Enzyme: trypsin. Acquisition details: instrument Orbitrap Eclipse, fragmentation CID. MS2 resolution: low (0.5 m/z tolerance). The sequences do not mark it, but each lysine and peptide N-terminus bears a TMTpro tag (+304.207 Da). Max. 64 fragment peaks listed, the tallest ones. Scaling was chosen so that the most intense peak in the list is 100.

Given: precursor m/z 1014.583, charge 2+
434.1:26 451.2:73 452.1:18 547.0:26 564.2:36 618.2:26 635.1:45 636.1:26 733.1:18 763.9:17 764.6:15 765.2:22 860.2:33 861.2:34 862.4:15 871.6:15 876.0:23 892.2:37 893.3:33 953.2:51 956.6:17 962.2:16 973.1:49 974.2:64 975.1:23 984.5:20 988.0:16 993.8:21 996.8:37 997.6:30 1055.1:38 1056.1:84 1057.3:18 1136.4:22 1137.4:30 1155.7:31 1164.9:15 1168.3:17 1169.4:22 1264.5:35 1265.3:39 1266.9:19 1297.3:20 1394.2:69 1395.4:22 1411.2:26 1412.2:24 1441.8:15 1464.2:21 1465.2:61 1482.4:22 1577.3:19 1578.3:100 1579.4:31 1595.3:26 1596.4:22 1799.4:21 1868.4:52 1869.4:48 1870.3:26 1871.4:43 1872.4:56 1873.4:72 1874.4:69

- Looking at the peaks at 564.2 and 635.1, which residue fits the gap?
  The gap equals 70.9 and corresponds to alanine (A), which has a residue mass of 71.0.

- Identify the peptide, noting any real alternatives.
  ELANQIYQEALK (0.99)

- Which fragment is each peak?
  y1 at 451.2; y3 at 635.1; y5 at 892.2; y2 at 564.2; b8 at 1264.5; b5 at 860.2; b3 at 618.2; b1 at 434.1; b2 at 547.0; b7 at 1136.4; y1 isotope at 452.1

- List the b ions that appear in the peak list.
  b1, b2, b3, b5, b7 and b8.

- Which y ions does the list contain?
  y1, y2, y3 and y5.

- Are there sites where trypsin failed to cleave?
  Missed cleavages: none.

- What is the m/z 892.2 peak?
  The signal at m/z 892.2 corresponds to y5, namely the last 5 residues (QEALK), charge 1+.